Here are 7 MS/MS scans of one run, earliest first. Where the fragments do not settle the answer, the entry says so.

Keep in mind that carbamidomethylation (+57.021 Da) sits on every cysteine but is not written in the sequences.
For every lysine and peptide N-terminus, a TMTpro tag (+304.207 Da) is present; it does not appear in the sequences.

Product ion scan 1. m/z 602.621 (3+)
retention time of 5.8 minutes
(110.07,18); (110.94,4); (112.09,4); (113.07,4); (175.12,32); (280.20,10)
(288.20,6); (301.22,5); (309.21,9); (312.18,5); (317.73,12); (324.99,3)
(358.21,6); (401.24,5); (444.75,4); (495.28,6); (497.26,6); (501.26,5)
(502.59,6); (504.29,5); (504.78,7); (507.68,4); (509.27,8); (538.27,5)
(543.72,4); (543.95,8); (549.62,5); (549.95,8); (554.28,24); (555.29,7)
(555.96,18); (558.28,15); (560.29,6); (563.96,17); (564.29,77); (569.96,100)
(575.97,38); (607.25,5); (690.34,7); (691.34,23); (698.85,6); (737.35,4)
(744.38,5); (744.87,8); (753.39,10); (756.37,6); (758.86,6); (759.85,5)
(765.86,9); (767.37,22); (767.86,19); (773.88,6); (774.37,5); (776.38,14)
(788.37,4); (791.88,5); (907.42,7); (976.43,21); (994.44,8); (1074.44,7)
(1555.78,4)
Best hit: RRDS[+79.9663]SEHGAGGHR
Conf.: 98%
Competing matches: none in contention
Mods: phosphorylation on S4
Calculated monoisotopic mass: 1804.8403 Da
Share of listed intensity explained: 42%
Stretches of unproven order: R1-R2, D3-S4, S5-E6, A9-G11
Labelled peaks:
175.12 → y1 +R
312.18 → y2 +H
497.26 → y5 +AGG
554.28 → y6 +G
691.34 → y7 +H
907.42 → y9 +SE
309.21 → b2²⁺ +RR
976.43 → y10-H3PO4
358.21 → b3-NH3²⁺
401.24 → b4-H3PO4²⁺
444.75 → b5-H3PO4²⁺
509.27 → b6-H3PO4²⁺
698.85 → b11-H3PO4²⁺
767.37 → b12-H3PO4²⁺
569.96 → precursor-H3PO4³⁺
110.07 → H immonium
112.09 → R-NH3 immonium

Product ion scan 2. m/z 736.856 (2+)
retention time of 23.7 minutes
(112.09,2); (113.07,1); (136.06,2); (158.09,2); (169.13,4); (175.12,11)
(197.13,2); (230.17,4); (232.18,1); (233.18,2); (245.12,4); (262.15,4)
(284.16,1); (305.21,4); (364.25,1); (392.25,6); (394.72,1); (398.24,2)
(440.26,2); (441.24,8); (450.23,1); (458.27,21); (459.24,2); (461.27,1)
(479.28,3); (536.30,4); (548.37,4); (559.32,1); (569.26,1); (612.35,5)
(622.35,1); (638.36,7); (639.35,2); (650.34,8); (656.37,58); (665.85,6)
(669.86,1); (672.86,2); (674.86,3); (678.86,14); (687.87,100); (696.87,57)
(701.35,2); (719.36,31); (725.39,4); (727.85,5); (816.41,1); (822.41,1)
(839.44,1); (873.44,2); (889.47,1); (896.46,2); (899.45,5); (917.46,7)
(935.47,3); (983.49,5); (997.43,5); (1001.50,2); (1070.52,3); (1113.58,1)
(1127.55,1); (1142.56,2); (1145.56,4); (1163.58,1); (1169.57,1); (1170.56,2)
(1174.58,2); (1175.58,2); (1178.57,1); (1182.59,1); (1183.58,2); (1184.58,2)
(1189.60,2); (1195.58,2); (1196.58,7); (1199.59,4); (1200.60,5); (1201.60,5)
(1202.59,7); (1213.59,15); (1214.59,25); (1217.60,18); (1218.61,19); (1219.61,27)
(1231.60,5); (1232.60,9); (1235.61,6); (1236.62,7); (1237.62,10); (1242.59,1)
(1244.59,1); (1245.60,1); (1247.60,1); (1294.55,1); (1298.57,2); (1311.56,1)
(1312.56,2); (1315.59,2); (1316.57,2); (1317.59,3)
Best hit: SSGNS[+79.9663]PTPVSR
Conf.: 99%
Competing matches: none in contention
Mods: phosphorylation on S5
Calculated monoisotopic mass: 1471.6993 Da
Share of listed intensity explained: 48%
Stretches of unproven order: P8-V9
Labelled peaks:
175.12 → y1 +R
262.15 → y2 +S
458.27 → y4 +PV
559.32 → y5 +T
656.37 → y6 +P
392.25 → b1 +S
479.28 → b2 +S
536.30 → b3 +G
650.34 → b4 +N
158.09 → y1-NH3
245.12 → y2-NH3
440.26 → y4-H2O
441.24 → y4-NH3
638.36 → y6-H2O
639.35 → y6-NH3
725.39 → y7-H3PO4
839.44 → y8-H3PO4
896.46 → y9-H3PO4
983.49 → y10-H3PO4
461.27 → b2-H2O
719.36 → b5-H3PO4
816.41 → b6-H3PO4
917.46 → b7-H3PO4
997.43 → b7-H2O
1113.58 → b9-H3PO4
364.25 → a1
622.35 → a4
687.87 → precursor-H3PO4²⁺
727.85 → precursor-H2O²⁺
169.13 → PV-CO internal
197.13 → PV internal
284.16 → PVS internal
112.09 → R-NH3 immonium
305.21 → tag ion

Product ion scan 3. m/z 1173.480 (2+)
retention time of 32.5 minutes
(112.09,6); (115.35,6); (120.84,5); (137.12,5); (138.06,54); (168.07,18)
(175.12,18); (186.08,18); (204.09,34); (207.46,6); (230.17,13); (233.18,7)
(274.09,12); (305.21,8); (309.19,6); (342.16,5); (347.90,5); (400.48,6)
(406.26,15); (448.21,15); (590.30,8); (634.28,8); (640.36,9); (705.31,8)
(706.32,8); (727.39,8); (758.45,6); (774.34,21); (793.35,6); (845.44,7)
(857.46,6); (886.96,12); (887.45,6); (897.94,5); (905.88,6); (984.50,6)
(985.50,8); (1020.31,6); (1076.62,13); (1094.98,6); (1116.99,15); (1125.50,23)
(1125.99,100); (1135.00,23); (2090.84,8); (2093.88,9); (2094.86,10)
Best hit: TSFSQEQSCDS[+79.9663]AGEGSER
Conf.: 95%
Competing matches: none in contention
Mods: phosphorylation on S11
Calculated monoisotopic mass: 2344.9440 Da
Share of listed intensity explained: 20%
Stretches of unproven order: S2-F3, Q5-E6, Q7-S11, G13-E14, G15-E17
Labelled peaks:
175.12 → y1 +R
448.21 → y4 +GSE
634.28 → y6 +GE
705.31 → y7 +A
406.26 → b1 +T
640.36 → b3 +SF
727.39 → b4 +S
984.50 → b6 +QE
774.34 → y8-H3PO4
112.09 → R-NH3 immonium
305.21 → tag ion

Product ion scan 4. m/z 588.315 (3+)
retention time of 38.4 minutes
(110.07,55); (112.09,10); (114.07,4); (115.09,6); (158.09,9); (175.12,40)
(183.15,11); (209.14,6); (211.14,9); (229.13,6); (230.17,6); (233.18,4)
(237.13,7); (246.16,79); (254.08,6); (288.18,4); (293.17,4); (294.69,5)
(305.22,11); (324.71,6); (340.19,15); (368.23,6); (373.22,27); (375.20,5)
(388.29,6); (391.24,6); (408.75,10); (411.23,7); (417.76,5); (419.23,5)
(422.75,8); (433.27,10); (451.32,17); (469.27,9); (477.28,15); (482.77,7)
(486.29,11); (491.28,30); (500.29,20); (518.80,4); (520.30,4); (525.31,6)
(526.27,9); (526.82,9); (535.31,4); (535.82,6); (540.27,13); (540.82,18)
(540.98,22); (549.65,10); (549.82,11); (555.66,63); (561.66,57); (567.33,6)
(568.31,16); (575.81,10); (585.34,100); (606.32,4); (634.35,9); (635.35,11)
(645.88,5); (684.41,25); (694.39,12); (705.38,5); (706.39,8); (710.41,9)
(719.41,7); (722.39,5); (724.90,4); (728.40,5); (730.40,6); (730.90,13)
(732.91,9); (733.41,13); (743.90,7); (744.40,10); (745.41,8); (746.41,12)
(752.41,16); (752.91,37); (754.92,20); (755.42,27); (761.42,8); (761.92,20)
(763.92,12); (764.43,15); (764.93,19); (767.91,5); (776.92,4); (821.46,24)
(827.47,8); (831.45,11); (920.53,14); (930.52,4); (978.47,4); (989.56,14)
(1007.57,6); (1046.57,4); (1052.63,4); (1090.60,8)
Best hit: NRTS[+79.9663]VHVPLEAR
Conf.: 75%
Competing matches: NRT[+79.9663]SVHVPLEAR 25%
These differ only in where the modification sits.
Labelled peaks for the first candidate:
175.12 → y1 +R
246.16 → y2 +A
375.20 → y3 +E
585.34 → y5 +PL
293.17 → y5²⁺
684.41 → y6 +V
821.46 → y7 +H
920.53 → y8 +V
288.18 → b2²⁺ +NR
540.27 → b6²⁺
158.09 → y1-NH3
229.13 → y2-NH3
567.33 → y5-H2O
568.31 → y5-NH3
989.56 → y9-H3PO4
1090.60 → y10-H3PO4
373.22 → b4-H3PO4²⁺
422.75 → b5-H3PO4²⁺
491.28 → b6-H3PO4²⁺
540.82 → b7-H3PO4²⁺
645.88 → b9-H3PO4²⁺
710.41 → b10-H3PO4²⁺
555.66 → precursor-H3PO4³⁺
183.15 → PL-CO internal
209.14 → VH-CO internal
211.14 → PL internal
237.13 → VH internal
340.19 → PLE internal
411.23 → PLEA internal
110.07 → H immonium
112.09 → R-NH3 immonium
305.22 → tag ion

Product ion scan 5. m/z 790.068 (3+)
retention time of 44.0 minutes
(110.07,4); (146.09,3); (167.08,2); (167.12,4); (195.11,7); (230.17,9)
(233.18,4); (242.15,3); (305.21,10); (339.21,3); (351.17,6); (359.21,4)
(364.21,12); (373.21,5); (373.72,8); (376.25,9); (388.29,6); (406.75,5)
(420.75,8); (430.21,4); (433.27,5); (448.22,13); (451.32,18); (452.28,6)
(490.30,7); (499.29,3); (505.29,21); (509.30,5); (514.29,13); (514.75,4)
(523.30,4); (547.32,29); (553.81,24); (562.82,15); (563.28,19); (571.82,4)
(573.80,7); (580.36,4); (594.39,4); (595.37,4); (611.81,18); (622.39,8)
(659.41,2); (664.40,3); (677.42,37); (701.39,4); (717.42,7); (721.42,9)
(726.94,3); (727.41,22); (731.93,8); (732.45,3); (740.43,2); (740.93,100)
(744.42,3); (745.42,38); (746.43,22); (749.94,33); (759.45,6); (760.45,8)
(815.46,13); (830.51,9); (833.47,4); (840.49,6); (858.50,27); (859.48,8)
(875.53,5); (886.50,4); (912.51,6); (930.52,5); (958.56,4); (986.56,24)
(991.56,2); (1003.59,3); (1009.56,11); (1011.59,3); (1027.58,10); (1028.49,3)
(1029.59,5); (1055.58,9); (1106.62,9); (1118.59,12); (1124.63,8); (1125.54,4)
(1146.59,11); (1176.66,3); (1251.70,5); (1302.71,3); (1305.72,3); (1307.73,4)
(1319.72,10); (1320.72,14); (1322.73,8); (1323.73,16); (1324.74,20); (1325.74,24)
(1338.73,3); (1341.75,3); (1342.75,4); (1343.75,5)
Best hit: AGGGPTLQCPPPSS[+79.9663]PEK
Conf.: 98%
Competing matches: none in contention
Mods: phosphorylation on S14
Calculated monoisotopic mass: 2367.1791 Da
Share of listed intensity explained: 41%
Stretches of unproven order: P5-T6, P12-S14
Labelled peaks:
451.32 → y1 +K
580.36 → y2 +E
677.42 → y3 +P
339.21 → y3²⁺
514.75 → y6²⁺ +PSS[+79.9663]
563.28 → y7²⁺ +P
611.81 → y8²⁺ +P
376.25 → b1 +A
433.27 → b2 +G
490.30 → b3 +G
547.32 → b4 +G
745.42 → b6 +PT
858.50 → b7 +L
986.56 → b8 +Q
1146.59 → b9 +C
659.41 → y3-H2O
746.43 → y4-H3PO4
373.72 → y4-H3PO4²⁺
833.47 → y5-H3PO4
930.52 → y6-H3PO4
1027.58 → y7-H3PO4
514.29 → y7-H3PO4²⁺
1124.63 → y8-H3PO4
562.82 → y8-H3PO4²⁺
727.41 → b6-H2O
840.49 → b7-H2O
717.42 → a6
830.51 → a7
958.56 → a8
1118.59 → a9
305.21 → tag ion

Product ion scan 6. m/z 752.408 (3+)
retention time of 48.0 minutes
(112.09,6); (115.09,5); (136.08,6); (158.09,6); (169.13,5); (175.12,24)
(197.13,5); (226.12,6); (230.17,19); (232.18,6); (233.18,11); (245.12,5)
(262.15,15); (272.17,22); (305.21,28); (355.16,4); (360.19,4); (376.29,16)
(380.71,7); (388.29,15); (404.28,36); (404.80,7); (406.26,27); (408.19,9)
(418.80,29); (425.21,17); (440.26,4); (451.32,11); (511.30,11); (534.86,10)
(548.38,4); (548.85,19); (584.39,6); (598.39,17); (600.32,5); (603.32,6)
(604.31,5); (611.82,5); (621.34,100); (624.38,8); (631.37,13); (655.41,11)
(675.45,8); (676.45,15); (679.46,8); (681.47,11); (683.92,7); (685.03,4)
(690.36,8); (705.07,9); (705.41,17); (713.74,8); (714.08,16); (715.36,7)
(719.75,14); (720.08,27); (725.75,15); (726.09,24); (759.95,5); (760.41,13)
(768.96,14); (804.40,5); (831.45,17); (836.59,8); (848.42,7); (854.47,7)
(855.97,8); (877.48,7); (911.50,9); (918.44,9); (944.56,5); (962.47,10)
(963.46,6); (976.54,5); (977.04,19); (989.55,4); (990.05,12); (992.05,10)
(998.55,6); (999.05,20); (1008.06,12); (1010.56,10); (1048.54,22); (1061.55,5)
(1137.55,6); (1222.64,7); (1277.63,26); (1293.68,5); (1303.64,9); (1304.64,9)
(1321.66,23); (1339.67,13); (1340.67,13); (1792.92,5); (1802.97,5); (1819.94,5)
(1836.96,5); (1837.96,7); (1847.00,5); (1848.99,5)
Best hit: VKPYVNGTS[+79.9663]PVYSR
Conf.: 98%
Competing matches: none in contention
Mods: phosphorylation on S9
Calculated monoisotopic mass: 2254.2008 Da
Share of listed intensity explained: 41%
Stretches of unproven order: P3-Y4, T8-S9, P10-V11
Labelled peaks:
175.12 → y1 +R
262.15 → y2 +S
425.21 → y3 +Y
621.34 → y5 +PV
404.28 → b1 +V
836.59 → b2 +K
418.80 → b2²⁺
548.85 → b4²⁺ +PY
598.39 → b5²⁺ +V
655.41 → b6²⁺ +N
683.92 → b7²⁺ +G
158.09 → y1-NH3
245.12 → y2-NH3
408.19 → y3-NH3
603.32 → y5-H2O
604.31 → y5-NH3
690.36 → y6-H3PO4
848.42 → y8-H3PO4
962.47 → y9-H3PO4
1321.66 → y12-H3PO4
877.48 → y13-H3PO4²⁺
768.96 → b9-H3PO4²⁺
376.29 → a1
719.75 → precursor-H3PO4³⁺
360.19 → PYV internal
112.09 → R-NH3 immonium
136.08 → Y immonium
305.21 → tag ion
720.08 → precursor-H3PO4³⁺ 13C

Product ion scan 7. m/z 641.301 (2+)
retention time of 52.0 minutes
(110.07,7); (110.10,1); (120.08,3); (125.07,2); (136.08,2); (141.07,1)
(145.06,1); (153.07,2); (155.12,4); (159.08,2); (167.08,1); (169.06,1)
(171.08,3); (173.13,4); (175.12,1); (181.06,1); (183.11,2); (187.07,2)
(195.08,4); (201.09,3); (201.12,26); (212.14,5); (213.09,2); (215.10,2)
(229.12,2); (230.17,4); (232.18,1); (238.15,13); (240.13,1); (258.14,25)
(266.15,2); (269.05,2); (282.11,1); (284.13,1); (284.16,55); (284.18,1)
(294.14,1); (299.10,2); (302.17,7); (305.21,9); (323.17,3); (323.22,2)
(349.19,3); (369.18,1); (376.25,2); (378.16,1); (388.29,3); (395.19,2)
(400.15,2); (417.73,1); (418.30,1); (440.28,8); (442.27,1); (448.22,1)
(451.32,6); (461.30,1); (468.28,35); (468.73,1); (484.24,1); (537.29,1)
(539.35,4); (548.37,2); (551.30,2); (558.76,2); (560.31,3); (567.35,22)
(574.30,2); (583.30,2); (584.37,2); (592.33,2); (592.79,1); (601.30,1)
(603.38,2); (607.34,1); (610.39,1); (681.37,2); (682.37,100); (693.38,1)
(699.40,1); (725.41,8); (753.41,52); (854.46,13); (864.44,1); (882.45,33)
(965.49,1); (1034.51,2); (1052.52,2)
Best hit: YVDAETS[+79.9663]L
Conf.: 98%
Competing matches: none in contention
Mods: phosphorylation on S7
Calculated monoisotopic mass: 1280.5862 Da
Share of listed intensity explained: 61%
Stretches of unproven order: S7-L8
Labelled peaks:
299.10 → y2 +S[+79.9663]L
400.15 → y3 +T
468.28 → b1 +Y
567.35 → b2 +V
682.37 → b3 +D
753.41 → b4 +A
882.45 → b5 +E
201.12 → y2-H3PO4
302.17 → y3-H3PO4
864.44 → b5-H2O
965.49 → b6-H2O
1052.52 → b7-H3PO4
440.28 → a1
539.35 → a2
725.41 → a4
854.46 → a5
159.08 → DA-CO internal
187.07 → DA internal
201.09 → AE internal
215.10 → VD internal
269.05 → TS[+79.9663] internal
136.08 → Y immonium
305.21 → tag ion

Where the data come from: The sample analysed here came from Homo sapiens. Sample conditions: strain: HEC-50B; material: cells; time: 12 days culture; extract: phosphopeptides (Fe-NTA enrichment); mixed conditions: wild type and MAPK14 knockout, 2D monolayer and 3D spheroid; fraction: 4. The digesting enzyme was trypsin. Spectra were acquired by HCD fragmentation; the instrument was Orbitrap Exploris 480.